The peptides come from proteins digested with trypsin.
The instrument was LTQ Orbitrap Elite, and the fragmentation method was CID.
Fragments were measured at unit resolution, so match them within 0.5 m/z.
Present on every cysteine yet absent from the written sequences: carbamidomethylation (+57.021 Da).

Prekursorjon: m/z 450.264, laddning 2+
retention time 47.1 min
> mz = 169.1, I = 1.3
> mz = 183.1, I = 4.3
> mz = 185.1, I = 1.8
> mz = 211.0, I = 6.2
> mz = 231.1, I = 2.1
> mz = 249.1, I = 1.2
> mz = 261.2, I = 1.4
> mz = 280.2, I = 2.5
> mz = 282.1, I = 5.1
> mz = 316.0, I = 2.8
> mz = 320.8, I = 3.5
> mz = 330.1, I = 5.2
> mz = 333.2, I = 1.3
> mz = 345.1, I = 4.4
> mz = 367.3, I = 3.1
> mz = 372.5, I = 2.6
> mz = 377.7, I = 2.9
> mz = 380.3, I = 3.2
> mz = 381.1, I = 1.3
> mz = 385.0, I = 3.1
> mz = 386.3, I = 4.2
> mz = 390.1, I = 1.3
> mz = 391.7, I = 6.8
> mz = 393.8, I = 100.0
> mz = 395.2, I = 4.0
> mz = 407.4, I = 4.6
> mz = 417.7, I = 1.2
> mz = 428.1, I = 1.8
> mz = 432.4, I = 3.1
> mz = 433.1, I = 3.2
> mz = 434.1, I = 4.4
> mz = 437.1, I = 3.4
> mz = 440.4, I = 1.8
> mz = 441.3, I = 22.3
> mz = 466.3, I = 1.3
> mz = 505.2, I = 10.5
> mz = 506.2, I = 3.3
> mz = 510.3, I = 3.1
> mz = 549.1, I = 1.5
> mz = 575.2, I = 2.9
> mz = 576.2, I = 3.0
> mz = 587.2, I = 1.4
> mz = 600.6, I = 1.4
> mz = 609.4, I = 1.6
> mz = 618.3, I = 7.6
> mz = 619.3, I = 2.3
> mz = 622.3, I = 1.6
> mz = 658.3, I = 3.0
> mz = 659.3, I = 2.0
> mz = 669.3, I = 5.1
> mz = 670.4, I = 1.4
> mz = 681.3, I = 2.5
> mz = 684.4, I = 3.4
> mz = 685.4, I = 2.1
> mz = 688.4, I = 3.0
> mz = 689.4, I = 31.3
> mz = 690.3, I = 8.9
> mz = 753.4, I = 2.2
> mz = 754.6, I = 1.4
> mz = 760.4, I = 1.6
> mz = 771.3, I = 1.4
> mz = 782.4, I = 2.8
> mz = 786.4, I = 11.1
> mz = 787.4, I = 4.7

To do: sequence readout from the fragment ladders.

Precursor neutral mass is 898.513 Da (m/z 450.264, charge state 2+).

y fragments, read from the C-terminus, starting with one water and one proton (19.018):
y 434.1: +415.1 = an unresolved gap
y 505.2: +71.1 = A
y 618.3: +113.1 = L/I
y 689.4: +71.1 = A
y 786.4: +97.0 = P
Subtracting the last y ion from MH+: 113.1 = L/I

b ions read from the N-terminal end; the starting point is a proton (1.007):
b2 211.0: +210.0 = a gap that could be L/I + P
b3 282.1: +71.1 = A
b4 395.2: +113.1 = L/I
b 753.4: +358.2 = an unresolved gap
Difference between MH+ less water and the last b ion: 128.1 = K/Q

b 753.4 plus y 434.1 differs from the neutral mass plus two protons by 287.0 = a gap that could be M + R, or T + W

These singly charged ions give only part of the sequence: LPALA{287.0}(K/Q). I and L are not distinguished.

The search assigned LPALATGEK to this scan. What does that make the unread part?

287.0 Da is TGE, whose residues add up to 287.112.
The whole peptide comes to 898.512 Da, against 898.513 measured.

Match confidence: 99%
Fragment ions:
434.1  y4
505.2  y5
618.3  y6
689.4  y7
345.1  y7++
786.4  y8
393.8  y8++
211.0  b2
282.1  b3
395.2  b4
753.4  b8
183.1  a2
367.3  a4
441.3  prec-H2O++
506.2  y5 13C
619.3  y6 13C
690.3  y7 13C
787.4  y8 13C